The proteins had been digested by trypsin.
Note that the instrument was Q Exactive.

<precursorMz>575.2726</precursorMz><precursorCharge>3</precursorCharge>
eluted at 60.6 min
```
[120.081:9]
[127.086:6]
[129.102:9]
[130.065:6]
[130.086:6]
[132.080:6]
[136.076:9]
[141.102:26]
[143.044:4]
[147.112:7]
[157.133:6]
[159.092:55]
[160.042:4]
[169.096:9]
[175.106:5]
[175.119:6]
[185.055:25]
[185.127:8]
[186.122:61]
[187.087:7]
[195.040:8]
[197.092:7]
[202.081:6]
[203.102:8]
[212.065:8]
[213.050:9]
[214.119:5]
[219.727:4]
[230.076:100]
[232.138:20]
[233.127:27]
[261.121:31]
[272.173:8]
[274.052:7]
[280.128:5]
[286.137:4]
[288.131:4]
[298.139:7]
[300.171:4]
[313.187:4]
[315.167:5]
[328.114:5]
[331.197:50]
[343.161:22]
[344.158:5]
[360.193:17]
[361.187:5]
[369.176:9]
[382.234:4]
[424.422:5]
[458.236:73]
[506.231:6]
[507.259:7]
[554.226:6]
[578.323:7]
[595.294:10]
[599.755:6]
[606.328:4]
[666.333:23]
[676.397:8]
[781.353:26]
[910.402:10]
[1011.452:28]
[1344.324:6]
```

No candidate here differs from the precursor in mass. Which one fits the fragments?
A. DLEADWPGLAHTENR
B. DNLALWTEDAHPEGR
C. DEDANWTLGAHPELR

Answer: B

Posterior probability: 99%
Peak labels: 157.133 (LA-CO internal), 159.092 (W immonium), 175.119 (y1), 185.127 (LA internal), 202.081 (a2), 212.065 (b2-H2O), 213.050 (b2-NH3), 230.076 (b2), 232.138 (y2), 300.171 (LW internal), 315.167 (a3), 343.161 (b3), 344.158 (y3-NH3), 361.187 (y3), 458.236 (y4), 506.231 (y9 2+), 595.294 (y5), 666.333 (y6), 781.353 (y7), 910.402 (y8), 1011.452 (y9)